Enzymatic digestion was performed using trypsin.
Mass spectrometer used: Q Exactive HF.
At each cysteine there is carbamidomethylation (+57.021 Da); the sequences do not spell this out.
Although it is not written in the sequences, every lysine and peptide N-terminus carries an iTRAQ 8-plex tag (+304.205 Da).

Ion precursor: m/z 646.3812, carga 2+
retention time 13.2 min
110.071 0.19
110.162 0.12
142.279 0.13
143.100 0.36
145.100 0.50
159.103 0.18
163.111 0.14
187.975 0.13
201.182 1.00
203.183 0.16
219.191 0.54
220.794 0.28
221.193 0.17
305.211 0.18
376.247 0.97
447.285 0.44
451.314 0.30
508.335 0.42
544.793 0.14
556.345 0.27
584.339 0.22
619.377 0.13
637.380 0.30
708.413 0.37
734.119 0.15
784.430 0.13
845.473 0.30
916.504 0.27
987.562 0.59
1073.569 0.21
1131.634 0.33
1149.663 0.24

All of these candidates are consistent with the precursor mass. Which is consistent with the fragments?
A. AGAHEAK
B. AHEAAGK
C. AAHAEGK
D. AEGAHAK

Result: C, AAHAEGK. Looking at matched b and y ions, we get 3 for A, 5 for B, 10 for C and 3 for D.

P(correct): 0.99
Peak assignments: {"110.071": "imm. H", "305.211": "intact tag", "376.247": "b1", "447.285": "b2", "451.314": "y1", "508.335": "y2", "556.345": "a3", "584.339": "b3", "637.380": "y3", "708.413": "y4", "784.430": "b5", "845.473": "y5", "916.504": "y6"}